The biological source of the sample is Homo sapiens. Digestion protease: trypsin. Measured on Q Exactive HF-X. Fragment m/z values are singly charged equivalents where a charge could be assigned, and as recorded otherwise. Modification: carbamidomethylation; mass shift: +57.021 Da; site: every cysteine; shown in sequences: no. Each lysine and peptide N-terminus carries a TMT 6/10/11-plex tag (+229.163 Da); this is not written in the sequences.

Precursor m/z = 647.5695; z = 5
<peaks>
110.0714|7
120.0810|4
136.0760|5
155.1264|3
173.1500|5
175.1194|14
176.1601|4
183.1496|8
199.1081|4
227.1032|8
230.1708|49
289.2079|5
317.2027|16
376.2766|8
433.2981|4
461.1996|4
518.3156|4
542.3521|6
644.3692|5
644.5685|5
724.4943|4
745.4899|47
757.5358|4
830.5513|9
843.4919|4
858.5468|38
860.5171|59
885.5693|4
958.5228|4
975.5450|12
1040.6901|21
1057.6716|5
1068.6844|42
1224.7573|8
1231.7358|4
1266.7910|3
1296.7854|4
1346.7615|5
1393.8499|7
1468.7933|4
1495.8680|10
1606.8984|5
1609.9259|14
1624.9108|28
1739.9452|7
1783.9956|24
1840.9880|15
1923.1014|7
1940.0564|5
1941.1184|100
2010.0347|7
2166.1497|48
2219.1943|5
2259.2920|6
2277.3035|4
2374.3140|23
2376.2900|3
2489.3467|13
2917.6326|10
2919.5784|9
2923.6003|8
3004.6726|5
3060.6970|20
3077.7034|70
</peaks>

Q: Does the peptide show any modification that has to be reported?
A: Yes, the peptide carries deamidation on N15.

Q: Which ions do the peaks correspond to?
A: 136.0760 = imm. Y | 175.1194 = y1+ | 199.1081 = int. PE-CO | 227.1032 = int. PE | 230.1708 = intact tag | 289.2079 = a1+ | 317.2027 = b1+ | 542.3521 = int. PSK | 745.4899 = y4+ | 830.5513 = a4+ | 843.4919 = y5-NH3+ | 858.5468 = b4+ | 860.5171 = y5+ | 958.5228 = y6-NH3+ | 975.5450 = y6+ | 1040.6901 = a6+ | 1068.6844 = b6+ | 1393.8499 = b9+ | 1495.8680 = y8+ | 1606.8984 = y9-H2O+ | 1609.9259 = b11+ | 1624.9108 = y9+ | 1739.9452 = y10+ | 1840.9880 = y11+ | 1940.0564 = y12+ | 2166.1497 = y14+ | 2259.2920 = b14+ | 2374.3140 = b15+ | 2376.2900 = y16+ | 2489.3467 = b16+ | 2917.6326 = y19+

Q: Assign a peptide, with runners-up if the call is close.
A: SPSKPLPEVTDEYKN(deam)DVKNR, 99%

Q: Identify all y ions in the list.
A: y1, y4, y5, y6, y8, y9, y10, y11, y12, y14, y16 and y19.

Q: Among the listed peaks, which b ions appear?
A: b1, b4, b6, b9, b11, b14, b15 and b16.

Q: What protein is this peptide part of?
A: Lupus La protein (SSB, P05455), residues 92 to 111.

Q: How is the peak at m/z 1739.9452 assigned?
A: Identity of m/z 1739.9452: y10+ - the last 10 residues (DEYKNDVKNR), charge 1+.